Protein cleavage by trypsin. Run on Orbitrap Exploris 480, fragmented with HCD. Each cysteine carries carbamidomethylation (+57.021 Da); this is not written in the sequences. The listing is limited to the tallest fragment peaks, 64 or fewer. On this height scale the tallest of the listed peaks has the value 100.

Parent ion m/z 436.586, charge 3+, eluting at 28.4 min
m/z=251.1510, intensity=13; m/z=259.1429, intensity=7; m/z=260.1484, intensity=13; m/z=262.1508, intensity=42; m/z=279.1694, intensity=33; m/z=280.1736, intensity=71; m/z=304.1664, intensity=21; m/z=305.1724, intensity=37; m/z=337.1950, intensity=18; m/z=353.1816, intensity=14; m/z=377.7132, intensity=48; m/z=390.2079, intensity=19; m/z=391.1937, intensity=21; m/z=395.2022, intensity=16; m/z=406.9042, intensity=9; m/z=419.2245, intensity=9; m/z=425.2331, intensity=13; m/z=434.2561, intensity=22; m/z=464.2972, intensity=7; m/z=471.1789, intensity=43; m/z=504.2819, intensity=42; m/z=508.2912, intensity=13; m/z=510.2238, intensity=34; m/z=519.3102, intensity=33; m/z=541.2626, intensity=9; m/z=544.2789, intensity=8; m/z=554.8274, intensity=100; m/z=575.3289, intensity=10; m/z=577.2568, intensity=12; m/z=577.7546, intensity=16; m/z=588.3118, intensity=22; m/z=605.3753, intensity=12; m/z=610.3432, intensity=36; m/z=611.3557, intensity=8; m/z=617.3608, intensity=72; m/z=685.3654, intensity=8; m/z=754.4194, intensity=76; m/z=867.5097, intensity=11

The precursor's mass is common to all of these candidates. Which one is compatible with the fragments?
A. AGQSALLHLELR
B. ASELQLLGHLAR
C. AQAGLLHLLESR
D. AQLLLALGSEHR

Candidate C, AQAGLLHLLESR. Match counts for b and y ions: 0 for A, 0 for B, 10 for C and 1 for D.

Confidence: 0.99
Peak labels:
- 262.15: y2
- 391.19: y3
- 504.28: y4
- 617.36: y5
- 754.42: y6
- 377.71: y6++
- 867.51: y7
- 434.26: y7++
- 519.31: y9++
- 554.83: y10++
- 610.34: y11-NH3++
- 337.20: b7-H2O++
- 251.15: LH internal